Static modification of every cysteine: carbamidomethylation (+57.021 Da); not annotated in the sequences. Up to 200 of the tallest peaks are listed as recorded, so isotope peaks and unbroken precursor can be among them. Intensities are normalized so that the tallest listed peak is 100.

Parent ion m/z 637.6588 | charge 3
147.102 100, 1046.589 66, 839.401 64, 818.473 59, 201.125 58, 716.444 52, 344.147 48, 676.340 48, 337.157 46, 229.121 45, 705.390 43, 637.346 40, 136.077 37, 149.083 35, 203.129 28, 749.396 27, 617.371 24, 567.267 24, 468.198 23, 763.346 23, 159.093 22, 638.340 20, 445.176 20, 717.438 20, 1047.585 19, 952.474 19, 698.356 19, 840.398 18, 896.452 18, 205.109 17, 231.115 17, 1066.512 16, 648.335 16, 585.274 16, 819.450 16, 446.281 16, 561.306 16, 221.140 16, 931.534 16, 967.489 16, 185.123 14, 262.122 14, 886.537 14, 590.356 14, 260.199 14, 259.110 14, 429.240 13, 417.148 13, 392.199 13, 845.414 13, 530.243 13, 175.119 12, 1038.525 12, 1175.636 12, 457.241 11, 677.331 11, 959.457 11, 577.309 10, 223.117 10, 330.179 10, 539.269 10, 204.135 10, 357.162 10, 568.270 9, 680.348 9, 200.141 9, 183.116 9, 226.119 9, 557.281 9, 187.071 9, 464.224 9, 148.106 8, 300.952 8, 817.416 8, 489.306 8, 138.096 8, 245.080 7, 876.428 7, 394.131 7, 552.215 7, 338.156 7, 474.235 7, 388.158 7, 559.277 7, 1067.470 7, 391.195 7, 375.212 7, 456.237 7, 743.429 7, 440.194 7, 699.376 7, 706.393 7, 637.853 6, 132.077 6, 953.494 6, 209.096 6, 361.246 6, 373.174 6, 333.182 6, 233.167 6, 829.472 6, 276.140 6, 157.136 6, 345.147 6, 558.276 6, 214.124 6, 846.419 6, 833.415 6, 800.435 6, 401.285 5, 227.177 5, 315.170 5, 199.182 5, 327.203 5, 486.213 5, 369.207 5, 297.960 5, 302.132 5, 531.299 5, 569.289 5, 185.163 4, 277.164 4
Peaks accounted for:
* 839.401 = y6
* 676.340 = y5
* 337.157 = b3-18
* 136.077 = Imm-Y
* 567.267 = b5-18
* 468.198 = b4-18
* 159.093 = Imm-W
* 952.474 = y7
* 698.356 = b6
* 840.398 = y6 13C
* 1066.512 = y8
* 585.274 = b5
* 446.281 = y3
* 561.306 = y4
* 260.199 = y2
* 845.414 = b7
* 959.457 = b8
* 357.162 = internal PQM
* 568.270 = b5-18 13C
* 680.348 = b6-18
* 557.281 = a5
* 209.096 = b2-18
* 846.419 = b7 13C
* 486.213 = b4
Candidate: EPQMVLFNLYDDWLK [99%]
Intensity explained: 25% | Species: Homo sapiens | Precursor neutral mass: 1909.955 Da

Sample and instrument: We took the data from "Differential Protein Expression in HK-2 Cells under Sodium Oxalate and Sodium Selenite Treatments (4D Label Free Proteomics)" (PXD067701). The biological source of the sample is Homo sapiens. The sample: strain: HK-2; material: cells. Cleaved with trypsin. The instrument was Q Exactive, and the fragmentation method was HCD.